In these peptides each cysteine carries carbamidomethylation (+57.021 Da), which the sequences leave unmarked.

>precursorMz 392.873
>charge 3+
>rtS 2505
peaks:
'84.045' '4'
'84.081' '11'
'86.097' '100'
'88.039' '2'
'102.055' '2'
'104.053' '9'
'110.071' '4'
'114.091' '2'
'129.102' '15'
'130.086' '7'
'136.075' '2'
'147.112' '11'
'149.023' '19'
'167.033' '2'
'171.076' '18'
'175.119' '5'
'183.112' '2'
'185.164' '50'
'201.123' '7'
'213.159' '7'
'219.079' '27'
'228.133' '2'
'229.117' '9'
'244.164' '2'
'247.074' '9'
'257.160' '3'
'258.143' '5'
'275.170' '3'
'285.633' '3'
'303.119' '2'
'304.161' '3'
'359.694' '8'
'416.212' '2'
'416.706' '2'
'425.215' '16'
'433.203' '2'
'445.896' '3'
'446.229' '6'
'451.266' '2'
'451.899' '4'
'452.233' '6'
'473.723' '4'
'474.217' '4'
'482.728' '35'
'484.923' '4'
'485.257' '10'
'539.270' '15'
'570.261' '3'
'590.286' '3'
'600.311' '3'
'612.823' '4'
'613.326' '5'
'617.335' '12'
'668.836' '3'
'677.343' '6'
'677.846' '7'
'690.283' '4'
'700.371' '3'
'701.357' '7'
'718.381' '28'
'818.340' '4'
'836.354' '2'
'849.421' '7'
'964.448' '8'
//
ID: VIDMTGREQK
Confidence in the match: 0.99
Close rivals: none found
Calculated monoisotopic mass: 1175.5969 Da | Share of listed intensity explained: 75% | Observed mass: 1175.597 Da | Order taken from the database: G6-E8
Annotated peaks: {"84.045": "imm E-H2O", "84.081": "imm K-NH3", "86.097": "imm L/I", "88.039": "imm D", "102.055": "imm E", "104.053": "imm M", "129.102": "y1-H2O", "130.086": "y1-NH3", "147.112": "y1", "185.164": "a2", "201.123": "internal ID-CO", "213.159": "b2", "219.079": "internal DM-CO", "229.117": "internal ID", "247.074": "internal DM", "257.160": "y2-H2O", "258.143": "y2-NH3", "275.170": "y2", "359.694": "y6++", "416.212": "y7-H2O++", "416.706": "y7-NH3++", "425.215": "y7++", "473.723": "y8-H2O++", "474.217": "y8-NH3++", "482.728": "y8++", "539.270": "y9++", "600.311": "y5-NH3", "617.335": "y5", "700.371": "y6-H2O", "701.357": "y6-NH3", "718.381": "y6", "849.421": "y7", "964.448": "y8"}

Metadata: Organisms in this study: Homo sapiens and Mus musculus. Peptides were generated by digestion with trypsin. Acquisition was done on Q Exactive.